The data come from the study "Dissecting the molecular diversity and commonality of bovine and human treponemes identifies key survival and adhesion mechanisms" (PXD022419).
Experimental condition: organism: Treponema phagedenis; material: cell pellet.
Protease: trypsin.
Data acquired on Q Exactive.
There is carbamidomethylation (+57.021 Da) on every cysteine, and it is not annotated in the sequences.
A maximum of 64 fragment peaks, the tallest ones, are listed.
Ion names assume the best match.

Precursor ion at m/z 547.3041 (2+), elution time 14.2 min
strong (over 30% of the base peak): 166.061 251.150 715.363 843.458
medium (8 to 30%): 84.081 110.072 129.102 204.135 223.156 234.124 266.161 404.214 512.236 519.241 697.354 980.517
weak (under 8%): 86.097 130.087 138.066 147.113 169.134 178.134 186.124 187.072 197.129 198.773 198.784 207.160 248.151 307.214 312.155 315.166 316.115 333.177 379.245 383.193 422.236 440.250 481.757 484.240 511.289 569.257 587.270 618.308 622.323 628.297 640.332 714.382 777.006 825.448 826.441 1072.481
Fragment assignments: 84.08 imm. K-NH3, 86.10 imm. L/I, 110.07 imm. H, 129.10 y1-H2O, 130.09 y1-NH3, 147.11 y1, 169.13 PV-CO internal, 186.12 y2-H2O, 187.07 N(+0.98)A internal, 197.13 PV internal, 204.14 y2, 223.16 a2, 251.15 b2, 266.16 HK internal, 312.16 PVN(+0.98) internal, 315.17 y3-H2O, 316.12 N(+0.98)AE internal, 333.18 y3, 379.25 b3, 383.19 PVN(+0.98)A internal, 404.21 y4, 422.24 y8++, 440.25 KPVN(+0.98) internal, 481.76 y9-H2O++, 512.24 PVN(+0.98)AE internal, 519.24 y5, 569.26 PVN(+0.98)AEG internal, 618.31 y6, 697.35 y7-H2O, 715.36 y7, 825.45 y8-H2O, 843.46 y8, 980.52 y9
What it could be:
1. IHKPVN(+0.98)AEGK, 99%
Chemical formula: C48H80N14O15
Calculated mass: 1092.5928 Da
Matched intensity: 82%
Bond coverage: 9 of 9
Order taken from the database: none